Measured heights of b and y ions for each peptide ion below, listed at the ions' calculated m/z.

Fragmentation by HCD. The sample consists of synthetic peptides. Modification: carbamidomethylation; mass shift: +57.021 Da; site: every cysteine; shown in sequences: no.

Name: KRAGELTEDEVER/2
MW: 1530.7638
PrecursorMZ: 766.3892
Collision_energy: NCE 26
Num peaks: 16
175.119 56 y1
285.203 14 b2
403.230 30 y3
532.273 100 y4
542.305 19 b5
565.278 8 b10++
647.299 26 y5
679.333 9 b12++
702.342 41 y12++
877.390 7 y7
885.479 19 b8
990.474 12 y8
1000.506 83 b9
1129.548 17 b10
1247.575 21 y11
1357.659 39 b12

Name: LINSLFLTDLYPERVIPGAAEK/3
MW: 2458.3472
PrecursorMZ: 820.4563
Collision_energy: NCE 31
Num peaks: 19
147.113 20 y1
227.175 51 b2
276.155 8 y2
341.218 20 b3
347.193 10 y3
428.250 25 b4
572.304 85 y6
583.830 15 y11++
665.362 14 y12++
721.904 10 y13++
779.417 18 y14++
829.941 43 y15++
886.483 61 y16++
960.017 100 y17++
1016.559 20 y18++
1060.075 22 y19++
1117.097 47 y20++
1166.653 28 y11
1329.716 14 y12

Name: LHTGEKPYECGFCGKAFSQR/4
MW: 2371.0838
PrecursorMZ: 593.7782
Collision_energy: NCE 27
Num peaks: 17
175.119 1 y1
251.150 50 b2
352.198 6 b3
528.261 3 b9++
537.278 9 y4
538.262 3 b5
569.585 10 y14+++
579.280 4 y10++
608.315 13 y5
612.284 5 y15+++
612.612 5 b16+++
659.295 6 y11++
674.305 14 y17+++
707.988 100 y18+++
723.816 6 y12++
805.348 5 y13++
853.874 13 y14++

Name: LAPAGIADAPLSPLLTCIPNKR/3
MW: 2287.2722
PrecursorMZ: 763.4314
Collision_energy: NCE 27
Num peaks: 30
175.119 4 y1
185.128 13 b2
282.181 9 b3
314.200 2 y5++
353.218 7 b4
410.240 28 b5
444.740 5 y7++
501.282 5 y8++
514.310 24 y4
523.324 19 b6
594.361 6 b7
606.350 25 y10++
627.394 5 y5
649.866 13 y11++
709.388 3 b8
754.935 65 y13++
780.425 5 b9
787.424 11 y6
790.453 39 y14++
847.967 48 y15++
883.485 100 y16++
888.472 22 y7
940.027 15 y17++
968.538 41 y18++
1001.556 9 y8
1004.056 16 y19++
1052.583 24 y20++
1211.693 16 y10
1298.725 7 y11
1508.862 5 y13

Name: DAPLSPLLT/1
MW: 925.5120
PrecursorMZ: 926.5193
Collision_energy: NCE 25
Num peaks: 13
187.071 1 b2
233.150 4 y2
284.124 5 b3
346.234 1 y3
397.208 8 b4
443.286 100 y4
484.240 27 b5
530.318 20 y5
581.293 3 b6
694.377 16 b7
740.455 46 y7
807.461 48 b8
811.492 1 y8

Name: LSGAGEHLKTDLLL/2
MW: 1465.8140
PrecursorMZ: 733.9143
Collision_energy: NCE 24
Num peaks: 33
132.102 1 y1
201.123 5 b2
245.186 12 y2
258.145 2 b3
329.182 3 b4
358.270 1 y3
386.203 1 b5
473.297 1 y4
497.769 1 b10++
515.246 2 b6
541.316 1 y9++
555.283 9 b11++
569.827 2 y10++
574.345 1 y5
605.346 2 y11++
611.825 41 b12++
633.856 10 y12++
652.305 5 b7
668.367 100 b13++
677.372 12 y13++
702.440 5 y6
765.389 8 b8
815.524 3 y7
893.484 5 b9
952.583 4 y8
994.532 1 b10
1081.625 1 y9
1109.559 6 b11
1138.647 3 y10
1222.643 13 b12
1266.705 1 y12
1335.727 1 b13
1353.737 1 y13

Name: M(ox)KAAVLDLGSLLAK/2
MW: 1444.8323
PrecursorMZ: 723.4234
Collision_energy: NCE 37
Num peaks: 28
147.113 43 y1
218.150 67 y2
276.138 100 b2
331.234 47 y3
347.175 78 b3
418.212 30 b4
429.741 6 b8++
444.318 26 y4
458.252 10 b9++
501.768 3 b10++
517.280 20 b5
531.350 20 y5
558.310 1 b11++
588.372 41 y6
630.364 9 b6
649.906 3 y13++
701.456 44 y7
745.391 21 b7
816.483 32 y8
858.475 4 b8
915.497 4 b9
929.567 45 y9
1002.529 9 b10
1028.635 21 y10
1099.672 33 y11
1115.613 3 b11
1170.709 32 y12
1298.804 3 y13

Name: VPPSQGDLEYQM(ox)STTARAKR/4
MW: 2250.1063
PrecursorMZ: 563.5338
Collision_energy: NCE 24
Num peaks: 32
175.119 5 y1
197.128 16 b2
294.181 1 b3
346.522 3 y9+++
351.722 2 y6++
381.213 2 b4
389.208 13 y10+++
402.246 4 y7++
443.563 58 y11+++
445.762 32 y8++
486.577 5 y12+++
509.272 7 b5
519.280 70 y9++
524.272 6 y13+++
566.293 4 b6
581.621 1 y15+++
583.309 87 y10++
653.318 2 y17+++
664.841 100 y11++
681.320 40 b7
685.669 66 y18+++
718.020 5 y19+++
729.362 28 y12++
785.904 5 y13++
794.404 25 b8
843.417 1 y14++
871.928 3 y15++
923.447 33 b9
935.957 1 y16++
979.473 2 y17++
1086.510 3 b10
1214.569 1 b11